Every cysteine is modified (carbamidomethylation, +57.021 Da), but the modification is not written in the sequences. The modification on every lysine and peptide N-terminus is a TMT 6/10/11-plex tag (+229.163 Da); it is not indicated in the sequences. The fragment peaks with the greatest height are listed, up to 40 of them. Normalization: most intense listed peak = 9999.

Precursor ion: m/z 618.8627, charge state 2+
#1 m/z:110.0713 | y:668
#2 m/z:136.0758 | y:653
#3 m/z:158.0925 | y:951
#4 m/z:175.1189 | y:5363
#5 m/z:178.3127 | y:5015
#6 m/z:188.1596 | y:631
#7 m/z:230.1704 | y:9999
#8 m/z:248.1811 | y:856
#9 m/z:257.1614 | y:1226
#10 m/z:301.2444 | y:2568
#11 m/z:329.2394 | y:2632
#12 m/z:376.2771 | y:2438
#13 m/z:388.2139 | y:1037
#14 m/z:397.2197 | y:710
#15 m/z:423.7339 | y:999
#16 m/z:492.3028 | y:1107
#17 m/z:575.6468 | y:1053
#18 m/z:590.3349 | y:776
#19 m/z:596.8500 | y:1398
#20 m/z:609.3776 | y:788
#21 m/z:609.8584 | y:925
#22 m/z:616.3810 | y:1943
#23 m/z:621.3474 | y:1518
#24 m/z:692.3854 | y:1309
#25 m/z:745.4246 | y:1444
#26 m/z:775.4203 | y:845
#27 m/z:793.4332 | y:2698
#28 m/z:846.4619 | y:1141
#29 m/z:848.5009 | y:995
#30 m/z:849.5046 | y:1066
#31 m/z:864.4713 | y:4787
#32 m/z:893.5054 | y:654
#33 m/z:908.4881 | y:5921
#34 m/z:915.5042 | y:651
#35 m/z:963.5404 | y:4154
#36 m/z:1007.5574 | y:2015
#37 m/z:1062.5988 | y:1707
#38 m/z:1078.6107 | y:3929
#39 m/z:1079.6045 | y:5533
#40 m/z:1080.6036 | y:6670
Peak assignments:
* 175.1189 = y_1
* 616.3810 = y_6
* 745.4246 = y_7
* 908.4881 = y_8
* 329.2394 = b_1
* 492.3028 = b_2
* 621.3474 = b_3
* 692.3854 = b_4
* 793.4332 = b_5
* 864.4713 = b_6
* 963.5404 = b_7
* 1062.5988 = b_8
* 158.0925 = y_1-NH3
* 257.1614 = y_2-NH3
* 775.4203 = b_5-H2O
* 846.4619 = b_6-H2O
* 301.2444 = a_1
* 609.8584 = parent-H2O^2
* 136.0758 = Imm-Y
* 230.1704 = whole tag
Matches:
1. VYEATAVVR, secure, 99%
Mods: only the fixed ones; Calculated mass: 1235.7077 Da; Error: +2.6 ppm; Share of listed intensity explained: 58%; Backbone bonds with an ion: 8 of 8; Order not fixed by the main ion series: none

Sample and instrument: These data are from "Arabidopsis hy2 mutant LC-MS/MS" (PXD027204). Origin (species): Arabidopsis thaliana. Sample details: strain: Col-4; material: seedlings; genotype: wild type; medium: half-strength Murashige and Skoog, 1% sucrose, agar; fraction: 5. Protease: trypsin. Fragmentation was carried out by HCD, with Orbitrap Fusion Lumos as the instrument.